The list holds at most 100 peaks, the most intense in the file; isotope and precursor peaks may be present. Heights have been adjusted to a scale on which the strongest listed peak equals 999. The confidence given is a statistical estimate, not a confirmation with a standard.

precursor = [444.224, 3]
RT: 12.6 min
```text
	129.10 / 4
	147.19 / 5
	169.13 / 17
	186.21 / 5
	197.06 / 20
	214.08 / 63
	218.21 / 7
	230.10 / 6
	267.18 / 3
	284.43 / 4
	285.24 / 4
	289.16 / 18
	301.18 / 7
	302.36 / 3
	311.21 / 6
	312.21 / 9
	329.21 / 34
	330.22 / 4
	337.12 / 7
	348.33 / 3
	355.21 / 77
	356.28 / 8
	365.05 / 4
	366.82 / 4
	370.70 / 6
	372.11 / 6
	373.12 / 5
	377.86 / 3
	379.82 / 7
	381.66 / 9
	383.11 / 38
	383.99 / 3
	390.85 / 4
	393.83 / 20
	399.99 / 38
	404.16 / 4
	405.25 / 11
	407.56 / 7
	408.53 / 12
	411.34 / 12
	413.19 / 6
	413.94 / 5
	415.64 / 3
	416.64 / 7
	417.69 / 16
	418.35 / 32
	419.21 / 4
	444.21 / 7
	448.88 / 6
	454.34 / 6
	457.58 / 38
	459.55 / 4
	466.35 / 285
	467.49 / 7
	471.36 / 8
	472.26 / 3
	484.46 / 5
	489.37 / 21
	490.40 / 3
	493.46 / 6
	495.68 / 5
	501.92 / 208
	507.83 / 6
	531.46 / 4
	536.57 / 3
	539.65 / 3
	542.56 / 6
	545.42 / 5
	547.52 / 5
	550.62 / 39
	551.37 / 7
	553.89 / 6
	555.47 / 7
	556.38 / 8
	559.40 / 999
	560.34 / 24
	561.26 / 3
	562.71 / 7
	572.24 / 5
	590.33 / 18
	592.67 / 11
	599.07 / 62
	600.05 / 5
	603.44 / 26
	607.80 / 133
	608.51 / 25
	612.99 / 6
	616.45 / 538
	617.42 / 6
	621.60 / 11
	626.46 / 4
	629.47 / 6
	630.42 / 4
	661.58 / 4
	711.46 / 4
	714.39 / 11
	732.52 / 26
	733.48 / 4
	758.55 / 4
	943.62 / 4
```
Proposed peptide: VNDAAKENAEAAK [99%]
PTMs: none
Formula: C54H91N17O22
Monoisotopic mass: 1329.6525 Da
Intensity explained: 70%
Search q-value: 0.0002
Observed mass: 1329.650 Da
Order not shown by the fragments: A5-K6, E10-K13
Identified fragments: y11^2+ at 559.40; y12^2+ at 616.45; y9^2+ at 466.35; y10^2+ at 501.92; b2 at 214.08; b4-NH3 at 383.11; b3 at 329.21; y4 at 418.35; y7 at 732.52; y6 at 603.44; y5 at 489.37; y7 iso1 at 733.48; y4 iso1 at 419.21; y5 iso1 at 490.40; b4-NH3 iso1 at 383.99

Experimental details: Proteins were proteolysed with trypsin. Expect fragment mass errors of up to 0.5 m/z.